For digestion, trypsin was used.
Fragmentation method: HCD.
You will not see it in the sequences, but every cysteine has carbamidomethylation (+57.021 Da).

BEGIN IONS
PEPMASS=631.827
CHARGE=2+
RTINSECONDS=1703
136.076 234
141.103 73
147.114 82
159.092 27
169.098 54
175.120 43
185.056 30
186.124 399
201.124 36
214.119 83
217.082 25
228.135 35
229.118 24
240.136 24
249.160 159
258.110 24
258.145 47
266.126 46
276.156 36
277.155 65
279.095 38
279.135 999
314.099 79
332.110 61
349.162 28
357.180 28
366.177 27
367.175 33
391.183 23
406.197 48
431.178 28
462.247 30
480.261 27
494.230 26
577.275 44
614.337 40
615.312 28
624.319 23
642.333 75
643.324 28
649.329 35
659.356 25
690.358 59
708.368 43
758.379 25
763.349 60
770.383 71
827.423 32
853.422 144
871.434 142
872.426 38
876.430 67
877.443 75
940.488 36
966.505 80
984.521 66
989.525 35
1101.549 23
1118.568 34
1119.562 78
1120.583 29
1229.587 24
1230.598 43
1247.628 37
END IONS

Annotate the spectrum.
136.076 → imm Y
201.124 → int EV-28
229.118 → int EV
249.160 → a2
266.126 → int HQ
277.155 → b2
279.135 → y2
349.162 → int HQT-18
366.177 → int EVH
367.175 → int HQT
406.197 → b3
480.261 → int HQTL
624.319 → b5-18
642.333 → b5
758.379 → y6
770.383 → b6
853.422 → b7-18
871.434 → b7
966.505 → b8-18
984.521 → b8

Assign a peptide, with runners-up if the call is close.
YIEVHQTLPY
Probability: 99%

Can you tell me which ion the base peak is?
The peak at m/z 279.135 is assigned to y2, which represents the last 2 residues (PY), charge 1+.

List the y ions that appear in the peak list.
y2 and y6.

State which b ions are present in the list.
b2, b3, b5, b6, b7 and b8.

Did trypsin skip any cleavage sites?
None were missed.